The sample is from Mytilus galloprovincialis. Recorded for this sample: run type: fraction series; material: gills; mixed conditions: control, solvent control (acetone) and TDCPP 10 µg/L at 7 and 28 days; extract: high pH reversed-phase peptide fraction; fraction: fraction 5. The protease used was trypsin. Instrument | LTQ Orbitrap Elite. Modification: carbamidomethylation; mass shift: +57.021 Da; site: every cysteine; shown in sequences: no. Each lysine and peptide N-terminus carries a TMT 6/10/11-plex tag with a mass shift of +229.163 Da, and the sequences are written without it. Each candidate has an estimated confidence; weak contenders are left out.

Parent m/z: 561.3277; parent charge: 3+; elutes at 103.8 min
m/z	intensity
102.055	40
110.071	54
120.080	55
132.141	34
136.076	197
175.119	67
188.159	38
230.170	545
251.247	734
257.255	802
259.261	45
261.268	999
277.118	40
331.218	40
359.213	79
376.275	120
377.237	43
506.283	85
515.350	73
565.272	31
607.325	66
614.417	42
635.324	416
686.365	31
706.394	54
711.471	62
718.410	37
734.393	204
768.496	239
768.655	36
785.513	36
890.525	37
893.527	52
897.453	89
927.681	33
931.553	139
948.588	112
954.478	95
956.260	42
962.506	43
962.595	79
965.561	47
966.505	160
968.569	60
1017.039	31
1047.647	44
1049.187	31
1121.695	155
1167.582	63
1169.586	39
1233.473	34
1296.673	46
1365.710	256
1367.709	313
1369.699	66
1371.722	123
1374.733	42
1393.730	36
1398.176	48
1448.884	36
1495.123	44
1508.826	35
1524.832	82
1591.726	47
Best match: EFEVYGPVRK
Est. probability: 99%
Other possibilities: -
Mods: only the fixed ones; Calculated monoisotopic mass: 1680.9605 Da; Error: +0.5 ppm; Cleavages seen: 7 of 9; Taxon: Mytilus galloprovincialis; Observed mass: 1680.961 Da; Order not fixed by the main ion series: P7-R9
Explained peaks: 102.055 imm E; 120.080 imm F; 136.076 imm Y; 230.170 cleaved tag; 331.218 a1; 359.213 b1; 376.275 y1; 506.283 b2; 515.350 y2-NH3; 607.325 a3; 614.417 y3-NH3; 635.324 b3; 706.394 a4; 711.471 y4-NH3; 734.393 b4; 768.496 y5-NH3; 785.513 y5; 897.453 b5; 931.553 y6-NH3; 948.588 y6; 954.478 b6; 1047.647 y7